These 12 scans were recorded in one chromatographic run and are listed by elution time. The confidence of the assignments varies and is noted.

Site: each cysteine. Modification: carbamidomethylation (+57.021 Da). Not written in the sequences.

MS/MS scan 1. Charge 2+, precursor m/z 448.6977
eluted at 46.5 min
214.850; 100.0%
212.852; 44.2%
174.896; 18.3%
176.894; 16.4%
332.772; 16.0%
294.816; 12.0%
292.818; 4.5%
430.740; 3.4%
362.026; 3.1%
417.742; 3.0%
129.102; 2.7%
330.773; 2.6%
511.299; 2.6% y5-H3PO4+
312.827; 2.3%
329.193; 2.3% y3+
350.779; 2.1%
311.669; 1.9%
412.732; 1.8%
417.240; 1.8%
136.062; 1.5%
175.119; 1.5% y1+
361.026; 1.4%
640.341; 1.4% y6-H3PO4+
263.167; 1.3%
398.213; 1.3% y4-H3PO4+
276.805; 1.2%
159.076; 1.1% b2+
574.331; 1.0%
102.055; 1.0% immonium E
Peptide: ASELS[+79.9663]PGR, 0.90
PTMs: phosphorylation on S5
Matched intensity: 4%

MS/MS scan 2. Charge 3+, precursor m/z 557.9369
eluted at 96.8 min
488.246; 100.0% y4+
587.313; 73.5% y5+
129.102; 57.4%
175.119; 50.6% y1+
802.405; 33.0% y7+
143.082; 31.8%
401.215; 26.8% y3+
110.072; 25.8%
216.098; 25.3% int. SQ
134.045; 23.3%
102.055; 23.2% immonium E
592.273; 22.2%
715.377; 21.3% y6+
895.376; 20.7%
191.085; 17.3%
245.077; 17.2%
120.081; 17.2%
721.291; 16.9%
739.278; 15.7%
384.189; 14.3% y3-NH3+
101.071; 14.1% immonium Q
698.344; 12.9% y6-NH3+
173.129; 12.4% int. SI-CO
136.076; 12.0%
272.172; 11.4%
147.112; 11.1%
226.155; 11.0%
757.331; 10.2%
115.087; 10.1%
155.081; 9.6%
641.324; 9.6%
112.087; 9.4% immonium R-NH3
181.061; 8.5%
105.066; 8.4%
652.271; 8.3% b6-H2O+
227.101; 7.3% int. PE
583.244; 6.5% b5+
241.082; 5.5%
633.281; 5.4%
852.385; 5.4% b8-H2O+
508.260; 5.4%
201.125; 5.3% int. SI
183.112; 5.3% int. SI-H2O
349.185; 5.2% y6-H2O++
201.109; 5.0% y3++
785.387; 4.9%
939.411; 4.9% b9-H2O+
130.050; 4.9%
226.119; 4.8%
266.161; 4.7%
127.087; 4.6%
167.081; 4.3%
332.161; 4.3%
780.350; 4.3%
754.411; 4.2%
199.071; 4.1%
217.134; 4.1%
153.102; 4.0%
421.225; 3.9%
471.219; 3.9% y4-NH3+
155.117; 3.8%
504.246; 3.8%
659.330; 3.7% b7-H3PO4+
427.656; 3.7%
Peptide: KTSS[+79.9663]VSSISQVSPER, 0.35; alternatively KTS[+79.9663]SVSSISQVSPER, 0.35; alternatively KT[+79.9663]SSVSSISQVSPER, 0.15; alternatively KTSSVS[+79.9663]SISQVSPER, 0.05
Localization is not certain.

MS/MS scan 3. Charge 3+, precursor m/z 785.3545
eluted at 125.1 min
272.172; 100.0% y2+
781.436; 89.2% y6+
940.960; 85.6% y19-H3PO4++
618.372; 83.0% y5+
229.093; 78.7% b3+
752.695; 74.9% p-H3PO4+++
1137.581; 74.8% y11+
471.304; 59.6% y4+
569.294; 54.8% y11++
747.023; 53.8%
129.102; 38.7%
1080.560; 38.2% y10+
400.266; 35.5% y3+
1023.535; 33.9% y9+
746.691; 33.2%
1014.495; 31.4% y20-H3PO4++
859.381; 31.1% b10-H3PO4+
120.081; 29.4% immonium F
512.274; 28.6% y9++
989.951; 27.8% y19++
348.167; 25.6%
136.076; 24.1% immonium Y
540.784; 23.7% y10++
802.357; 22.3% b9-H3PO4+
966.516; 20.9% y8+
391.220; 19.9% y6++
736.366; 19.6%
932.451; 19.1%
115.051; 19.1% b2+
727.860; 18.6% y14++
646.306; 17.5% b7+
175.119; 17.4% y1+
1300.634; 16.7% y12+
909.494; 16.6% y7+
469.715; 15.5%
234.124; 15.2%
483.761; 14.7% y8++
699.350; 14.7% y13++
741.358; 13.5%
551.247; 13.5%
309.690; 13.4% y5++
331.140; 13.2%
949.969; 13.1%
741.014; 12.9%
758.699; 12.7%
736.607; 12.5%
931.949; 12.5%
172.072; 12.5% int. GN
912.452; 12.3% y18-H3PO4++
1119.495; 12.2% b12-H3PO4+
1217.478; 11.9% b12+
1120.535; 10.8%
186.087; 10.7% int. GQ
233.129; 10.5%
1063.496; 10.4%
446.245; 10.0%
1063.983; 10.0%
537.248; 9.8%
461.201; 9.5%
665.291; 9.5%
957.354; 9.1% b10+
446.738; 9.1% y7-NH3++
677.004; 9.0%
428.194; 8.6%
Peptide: GGNFGGRS[+79.9663]SGPYGGGGQYFAKPR, 0.60; alternatively GGNFGGRSS[+79.9663]GPYGGGGQYFAKPR, 0.40
Localization is not certain.

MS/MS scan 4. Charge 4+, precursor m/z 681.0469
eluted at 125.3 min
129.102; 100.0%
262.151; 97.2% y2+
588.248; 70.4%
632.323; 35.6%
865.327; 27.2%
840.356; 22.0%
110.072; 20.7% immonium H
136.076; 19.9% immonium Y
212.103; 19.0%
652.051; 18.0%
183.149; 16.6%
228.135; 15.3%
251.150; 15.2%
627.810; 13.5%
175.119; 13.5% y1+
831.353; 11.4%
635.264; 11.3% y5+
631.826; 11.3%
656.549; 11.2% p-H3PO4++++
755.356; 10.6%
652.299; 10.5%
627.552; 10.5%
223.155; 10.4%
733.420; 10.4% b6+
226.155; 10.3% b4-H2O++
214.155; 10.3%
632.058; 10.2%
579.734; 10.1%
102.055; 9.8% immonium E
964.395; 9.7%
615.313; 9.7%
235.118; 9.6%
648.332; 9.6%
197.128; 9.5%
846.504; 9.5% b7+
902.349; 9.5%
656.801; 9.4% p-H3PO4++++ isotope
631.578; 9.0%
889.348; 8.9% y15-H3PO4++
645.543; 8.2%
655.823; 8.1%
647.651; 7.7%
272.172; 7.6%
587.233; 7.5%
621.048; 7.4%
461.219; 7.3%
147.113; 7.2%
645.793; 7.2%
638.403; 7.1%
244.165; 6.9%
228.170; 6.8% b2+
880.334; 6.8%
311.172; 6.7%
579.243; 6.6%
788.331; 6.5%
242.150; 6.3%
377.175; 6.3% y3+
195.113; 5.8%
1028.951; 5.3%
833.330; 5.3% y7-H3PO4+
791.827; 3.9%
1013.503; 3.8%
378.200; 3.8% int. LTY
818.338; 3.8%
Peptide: KVQLTYLPHGCPKTS[+79.9663]S[+79.9663]EEEDSR, 0.55; alternatively KVQLTYLPHGCPKT[+79.9663]SS[+79.9663]EEEDSR, 0.25; alternatively KVQLTYLPHGCPKT[+79.9663]S[+79.9663]SEEEDSR, 0.10
Localization is not certain.

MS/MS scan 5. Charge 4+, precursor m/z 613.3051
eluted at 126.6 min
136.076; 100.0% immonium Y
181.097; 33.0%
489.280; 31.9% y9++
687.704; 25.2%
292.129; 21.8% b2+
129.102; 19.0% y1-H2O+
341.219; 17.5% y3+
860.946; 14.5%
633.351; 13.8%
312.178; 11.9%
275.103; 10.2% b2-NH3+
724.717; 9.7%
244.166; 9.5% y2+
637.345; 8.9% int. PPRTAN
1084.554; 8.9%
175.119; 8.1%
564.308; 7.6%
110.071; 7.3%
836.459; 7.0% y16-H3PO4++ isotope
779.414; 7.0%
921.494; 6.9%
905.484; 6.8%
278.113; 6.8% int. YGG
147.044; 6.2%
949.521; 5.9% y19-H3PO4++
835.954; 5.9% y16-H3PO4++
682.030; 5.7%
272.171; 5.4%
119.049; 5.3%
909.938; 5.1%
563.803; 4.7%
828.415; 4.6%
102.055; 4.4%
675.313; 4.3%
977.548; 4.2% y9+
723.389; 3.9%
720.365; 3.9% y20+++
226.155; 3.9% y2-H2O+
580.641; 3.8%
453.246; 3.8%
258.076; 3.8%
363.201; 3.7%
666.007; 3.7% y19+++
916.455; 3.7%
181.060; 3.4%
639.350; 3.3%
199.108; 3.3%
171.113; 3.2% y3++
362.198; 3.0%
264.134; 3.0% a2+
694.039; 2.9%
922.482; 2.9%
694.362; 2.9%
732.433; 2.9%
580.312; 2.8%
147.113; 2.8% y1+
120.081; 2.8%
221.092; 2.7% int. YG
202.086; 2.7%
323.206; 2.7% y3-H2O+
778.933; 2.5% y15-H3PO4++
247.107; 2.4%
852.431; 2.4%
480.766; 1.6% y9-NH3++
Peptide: YQYGGLNSGRPVT[+79.9663]PPRTANPPK, 0.65; alternatively YQYGGLNS[+79.9663]GRPVTPPRTANPPK, 0.25
Localization is not certain.

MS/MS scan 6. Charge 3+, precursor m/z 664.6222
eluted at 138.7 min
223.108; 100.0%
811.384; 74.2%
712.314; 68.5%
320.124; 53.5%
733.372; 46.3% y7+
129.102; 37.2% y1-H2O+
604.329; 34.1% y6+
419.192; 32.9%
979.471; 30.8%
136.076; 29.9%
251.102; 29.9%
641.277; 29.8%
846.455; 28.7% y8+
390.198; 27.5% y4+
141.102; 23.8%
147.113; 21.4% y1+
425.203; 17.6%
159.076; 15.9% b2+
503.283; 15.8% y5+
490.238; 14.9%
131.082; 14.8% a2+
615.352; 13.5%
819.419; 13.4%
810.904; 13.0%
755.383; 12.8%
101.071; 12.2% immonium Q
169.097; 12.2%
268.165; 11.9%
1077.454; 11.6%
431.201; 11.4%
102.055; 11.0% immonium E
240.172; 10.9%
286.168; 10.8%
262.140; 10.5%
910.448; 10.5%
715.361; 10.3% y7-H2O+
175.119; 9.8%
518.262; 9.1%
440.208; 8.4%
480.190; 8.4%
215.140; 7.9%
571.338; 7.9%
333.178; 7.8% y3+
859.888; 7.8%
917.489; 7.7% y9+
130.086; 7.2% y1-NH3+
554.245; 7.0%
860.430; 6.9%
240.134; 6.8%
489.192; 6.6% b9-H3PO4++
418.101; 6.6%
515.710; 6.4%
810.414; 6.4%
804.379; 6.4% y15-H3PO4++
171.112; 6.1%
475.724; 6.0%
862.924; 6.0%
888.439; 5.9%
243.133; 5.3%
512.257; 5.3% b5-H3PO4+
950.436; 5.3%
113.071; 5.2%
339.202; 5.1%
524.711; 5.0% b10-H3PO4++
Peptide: ASQS[+79.9663]RPNS[+79.9663]SALETLGGEK, 0.50; alternatively ASQS[+79.9663]RPNSS[+79.9663]ALETLGGEK, 0.25; alternatively ASQSRPNS[+79.9663]S[+79.9663]ALETLGGEK, 0.15
Localization is not certain.

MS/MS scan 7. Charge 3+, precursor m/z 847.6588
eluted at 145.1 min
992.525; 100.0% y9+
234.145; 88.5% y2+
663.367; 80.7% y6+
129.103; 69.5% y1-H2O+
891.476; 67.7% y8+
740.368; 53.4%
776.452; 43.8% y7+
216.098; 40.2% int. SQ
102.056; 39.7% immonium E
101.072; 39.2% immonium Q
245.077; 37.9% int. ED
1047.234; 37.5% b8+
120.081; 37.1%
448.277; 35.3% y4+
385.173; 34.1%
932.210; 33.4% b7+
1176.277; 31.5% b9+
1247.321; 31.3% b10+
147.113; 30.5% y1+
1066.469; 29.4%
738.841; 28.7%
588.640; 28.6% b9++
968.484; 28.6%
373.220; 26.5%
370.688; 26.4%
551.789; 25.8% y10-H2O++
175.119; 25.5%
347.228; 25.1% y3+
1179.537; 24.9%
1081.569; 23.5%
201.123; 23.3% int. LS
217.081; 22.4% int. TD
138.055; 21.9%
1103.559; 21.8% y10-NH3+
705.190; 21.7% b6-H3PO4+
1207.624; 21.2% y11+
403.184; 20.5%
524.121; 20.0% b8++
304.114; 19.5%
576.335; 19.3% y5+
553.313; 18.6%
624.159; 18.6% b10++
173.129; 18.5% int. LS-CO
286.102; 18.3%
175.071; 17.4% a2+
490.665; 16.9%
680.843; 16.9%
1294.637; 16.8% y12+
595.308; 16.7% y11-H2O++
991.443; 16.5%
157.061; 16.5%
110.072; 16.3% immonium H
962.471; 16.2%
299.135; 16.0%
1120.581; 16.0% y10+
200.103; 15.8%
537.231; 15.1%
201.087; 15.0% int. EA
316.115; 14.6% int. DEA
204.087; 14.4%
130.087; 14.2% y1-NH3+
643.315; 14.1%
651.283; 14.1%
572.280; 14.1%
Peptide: DSHS[+79.9663]S[+79.9663]EEDEASSQTDLSQTISK, 0.45; alternatively DS[+79.9663]HSS[+79.9663]EEDEASSQTDLSQTISK, 0.30; alternatively DS[+79.9663]HS[+79.9663]SEEDEASSQTDLSQTISK, 0.25
Localization is not certain.

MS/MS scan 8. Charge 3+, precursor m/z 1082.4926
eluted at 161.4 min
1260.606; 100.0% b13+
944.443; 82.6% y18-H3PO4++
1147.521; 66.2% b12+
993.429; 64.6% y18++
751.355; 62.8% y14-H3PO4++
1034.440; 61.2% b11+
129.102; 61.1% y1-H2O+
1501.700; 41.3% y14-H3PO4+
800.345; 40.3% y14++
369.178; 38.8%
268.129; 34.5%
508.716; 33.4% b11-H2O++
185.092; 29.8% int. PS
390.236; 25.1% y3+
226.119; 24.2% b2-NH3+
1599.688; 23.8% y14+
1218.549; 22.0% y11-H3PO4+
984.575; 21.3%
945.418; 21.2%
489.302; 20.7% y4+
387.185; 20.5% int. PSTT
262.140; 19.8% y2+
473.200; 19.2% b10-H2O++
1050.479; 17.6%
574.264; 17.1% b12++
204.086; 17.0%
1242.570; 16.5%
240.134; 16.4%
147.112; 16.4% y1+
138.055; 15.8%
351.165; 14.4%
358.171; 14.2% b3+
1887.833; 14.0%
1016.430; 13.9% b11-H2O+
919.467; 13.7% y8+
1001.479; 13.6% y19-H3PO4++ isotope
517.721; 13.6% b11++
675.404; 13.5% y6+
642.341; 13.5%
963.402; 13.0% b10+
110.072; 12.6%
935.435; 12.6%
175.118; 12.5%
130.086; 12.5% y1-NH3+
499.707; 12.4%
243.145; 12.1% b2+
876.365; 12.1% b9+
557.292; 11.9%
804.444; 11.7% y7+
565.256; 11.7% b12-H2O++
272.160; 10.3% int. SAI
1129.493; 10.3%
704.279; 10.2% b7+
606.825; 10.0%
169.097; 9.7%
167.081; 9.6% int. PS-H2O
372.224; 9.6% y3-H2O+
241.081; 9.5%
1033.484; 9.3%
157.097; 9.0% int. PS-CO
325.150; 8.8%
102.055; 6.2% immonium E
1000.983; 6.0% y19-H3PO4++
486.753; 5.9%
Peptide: NKDSGSDTASAIIPSTTPSVDS[+79.9663]DDESVVKDK, 0.90; alternatively NKDSGSDTASAIIPSTTPS[+79.9663]VDSDDESVVKDK, 0.10
Localization is not certain.
PTMs: phosphorylation on S22
Matched intensity: 74%

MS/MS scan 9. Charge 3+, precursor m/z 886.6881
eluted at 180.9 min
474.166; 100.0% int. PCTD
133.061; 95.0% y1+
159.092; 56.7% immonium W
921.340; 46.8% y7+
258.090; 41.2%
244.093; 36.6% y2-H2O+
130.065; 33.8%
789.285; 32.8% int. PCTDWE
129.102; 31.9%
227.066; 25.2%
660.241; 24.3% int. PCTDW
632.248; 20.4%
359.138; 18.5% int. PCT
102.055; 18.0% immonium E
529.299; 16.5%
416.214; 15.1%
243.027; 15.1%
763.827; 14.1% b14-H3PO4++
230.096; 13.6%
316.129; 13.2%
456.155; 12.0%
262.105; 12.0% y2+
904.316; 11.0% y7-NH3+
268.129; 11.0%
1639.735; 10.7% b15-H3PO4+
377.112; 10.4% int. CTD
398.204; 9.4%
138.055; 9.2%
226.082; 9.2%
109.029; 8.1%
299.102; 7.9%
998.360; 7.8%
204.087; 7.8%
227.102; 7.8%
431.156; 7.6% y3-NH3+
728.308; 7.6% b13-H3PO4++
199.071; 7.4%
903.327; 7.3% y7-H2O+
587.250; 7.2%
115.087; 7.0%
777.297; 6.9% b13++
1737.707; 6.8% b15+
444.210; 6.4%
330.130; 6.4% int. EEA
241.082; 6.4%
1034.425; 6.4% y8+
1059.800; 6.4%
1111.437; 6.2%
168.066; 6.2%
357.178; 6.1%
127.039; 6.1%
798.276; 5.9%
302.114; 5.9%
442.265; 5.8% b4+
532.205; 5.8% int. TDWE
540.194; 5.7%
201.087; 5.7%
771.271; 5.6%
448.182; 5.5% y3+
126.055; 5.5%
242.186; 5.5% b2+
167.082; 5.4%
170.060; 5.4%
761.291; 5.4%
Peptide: IKEAS[+79.9663]PESEDEEEALPCTDWEN, 0.45; alternatively IKEASPES[+79.9663]EDEEEALPCTDWEN, 0.45
Localization is not certain.

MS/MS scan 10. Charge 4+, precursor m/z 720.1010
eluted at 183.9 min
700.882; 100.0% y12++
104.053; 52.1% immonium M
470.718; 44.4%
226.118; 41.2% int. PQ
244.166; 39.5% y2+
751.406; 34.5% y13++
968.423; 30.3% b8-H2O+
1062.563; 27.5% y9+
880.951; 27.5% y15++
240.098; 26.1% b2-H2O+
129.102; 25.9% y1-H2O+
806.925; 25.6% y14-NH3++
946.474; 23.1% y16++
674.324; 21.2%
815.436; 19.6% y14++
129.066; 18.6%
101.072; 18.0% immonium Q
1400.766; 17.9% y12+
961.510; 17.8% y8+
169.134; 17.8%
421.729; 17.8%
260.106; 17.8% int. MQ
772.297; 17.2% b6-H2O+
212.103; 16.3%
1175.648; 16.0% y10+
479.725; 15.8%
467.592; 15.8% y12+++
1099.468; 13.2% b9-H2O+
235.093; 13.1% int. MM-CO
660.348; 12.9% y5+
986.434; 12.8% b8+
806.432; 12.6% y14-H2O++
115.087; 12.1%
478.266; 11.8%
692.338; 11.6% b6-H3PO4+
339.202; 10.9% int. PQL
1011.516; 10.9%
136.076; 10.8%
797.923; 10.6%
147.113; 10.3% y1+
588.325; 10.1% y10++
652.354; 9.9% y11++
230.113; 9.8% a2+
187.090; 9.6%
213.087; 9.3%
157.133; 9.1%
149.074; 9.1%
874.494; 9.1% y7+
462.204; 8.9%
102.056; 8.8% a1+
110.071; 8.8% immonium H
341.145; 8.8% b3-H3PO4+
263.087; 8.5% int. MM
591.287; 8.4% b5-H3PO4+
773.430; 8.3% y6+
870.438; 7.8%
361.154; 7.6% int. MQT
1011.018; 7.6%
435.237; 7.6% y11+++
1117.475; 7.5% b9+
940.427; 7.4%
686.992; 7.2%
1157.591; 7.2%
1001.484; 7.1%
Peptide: EQT[+79.9663]LHTPVMMQTPQLTSTIMREPK, 0.50; alternatively EQTLHT[+79.9663]PVMMQTPQLTSTIMREPK, 0.50
Localization is not certain.

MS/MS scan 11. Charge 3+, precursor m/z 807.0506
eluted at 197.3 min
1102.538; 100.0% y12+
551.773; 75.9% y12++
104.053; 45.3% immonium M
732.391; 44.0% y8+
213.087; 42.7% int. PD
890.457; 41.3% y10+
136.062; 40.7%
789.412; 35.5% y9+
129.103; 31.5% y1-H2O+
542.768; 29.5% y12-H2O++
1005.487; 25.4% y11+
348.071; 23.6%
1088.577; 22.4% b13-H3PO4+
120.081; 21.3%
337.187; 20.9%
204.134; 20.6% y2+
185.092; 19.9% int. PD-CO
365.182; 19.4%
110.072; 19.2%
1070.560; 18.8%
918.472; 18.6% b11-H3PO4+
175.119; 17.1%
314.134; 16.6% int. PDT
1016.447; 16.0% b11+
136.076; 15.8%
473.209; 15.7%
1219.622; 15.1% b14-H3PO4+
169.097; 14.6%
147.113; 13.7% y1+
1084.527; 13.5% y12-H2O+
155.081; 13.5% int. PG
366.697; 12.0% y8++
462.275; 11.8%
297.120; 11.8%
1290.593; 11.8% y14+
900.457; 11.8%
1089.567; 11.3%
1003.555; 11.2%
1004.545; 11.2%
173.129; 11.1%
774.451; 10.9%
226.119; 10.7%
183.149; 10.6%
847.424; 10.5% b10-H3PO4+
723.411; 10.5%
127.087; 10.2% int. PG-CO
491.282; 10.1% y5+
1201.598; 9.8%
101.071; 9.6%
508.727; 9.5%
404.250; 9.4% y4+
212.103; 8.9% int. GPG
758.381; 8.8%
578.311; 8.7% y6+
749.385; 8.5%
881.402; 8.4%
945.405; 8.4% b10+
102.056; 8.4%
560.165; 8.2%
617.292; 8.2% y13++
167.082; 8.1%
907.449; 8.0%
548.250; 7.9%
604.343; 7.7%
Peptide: GSST[+79.9663]PPGPIAALGMPDTGPGSSSLGK, 0.60; alternatively GSS[+79.9663]TPPGPIAALGMPDTGPGSSSLGK, 0.20; alternatively GS[+79.9663]STPPGPIAALGMPDTGPGSSSLGK, 0.10
Localization is not certain.

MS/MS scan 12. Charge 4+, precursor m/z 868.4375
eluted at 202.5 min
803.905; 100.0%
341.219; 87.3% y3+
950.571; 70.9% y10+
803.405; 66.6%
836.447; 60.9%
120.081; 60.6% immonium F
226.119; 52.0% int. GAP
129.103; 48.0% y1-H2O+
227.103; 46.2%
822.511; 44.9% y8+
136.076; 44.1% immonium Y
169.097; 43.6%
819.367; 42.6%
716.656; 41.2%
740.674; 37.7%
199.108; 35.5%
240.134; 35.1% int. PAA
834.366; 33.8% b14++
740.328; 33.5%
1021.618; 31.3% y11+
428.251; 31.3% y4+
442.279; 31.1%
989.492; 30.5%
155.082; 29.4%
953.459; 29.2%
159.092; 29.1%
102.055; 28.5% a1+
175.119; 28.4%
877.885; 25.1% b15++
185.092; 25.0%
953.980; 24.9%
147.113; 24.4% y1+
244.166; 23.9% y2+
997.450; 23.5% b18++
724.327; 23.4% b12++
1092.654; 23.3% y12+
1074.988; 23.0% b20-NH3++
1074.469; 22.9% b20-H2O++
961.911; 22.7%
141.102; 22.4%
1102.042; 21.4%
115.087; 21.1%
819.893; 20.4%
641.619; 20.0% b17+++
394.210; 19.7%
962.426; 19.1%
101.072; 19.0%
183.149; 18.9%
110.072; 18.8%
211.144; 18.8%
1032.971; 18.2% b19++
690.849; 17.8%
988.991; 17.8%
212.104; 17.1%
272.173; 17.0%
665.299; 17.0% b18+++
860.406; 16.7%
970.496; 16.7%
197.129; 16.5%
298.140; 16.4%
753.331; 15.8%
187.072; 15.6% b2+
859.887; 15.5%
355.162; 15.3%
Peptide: EGRRPSY[+79.9663]SSSLFGYSPAAATAAAAAGAPALLSPPK, 0.35; alternatively EGRRPSYSSS[+79.9663]LFGYSPAAATAAAAAGAPALLSPPK, 0.10; alternatively EGRRPS[+79.9663]YSSSLFGYSPAAATAAAAAGAPALLSPPK, 0.10; alternatively EGRRPSYS[+79.9663]SSLFGYSPAAATAAAAAGAPALLSPPK, 0.10
Localization is not certain.

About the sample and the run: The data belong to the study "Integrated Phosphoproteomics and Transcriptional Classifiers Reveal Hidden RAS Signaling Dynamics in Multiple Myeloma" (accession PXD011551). Sample: Homo sapiens. Sample details: health: multiple myeloma; strain: MM.1S; extract: phosphopeptide enrichment (Fe3+-IMAC). Enzymatic digestion was performed using trypsin. Fragmentation was carried out by HCD, with Q Exactive Plus as the instrument.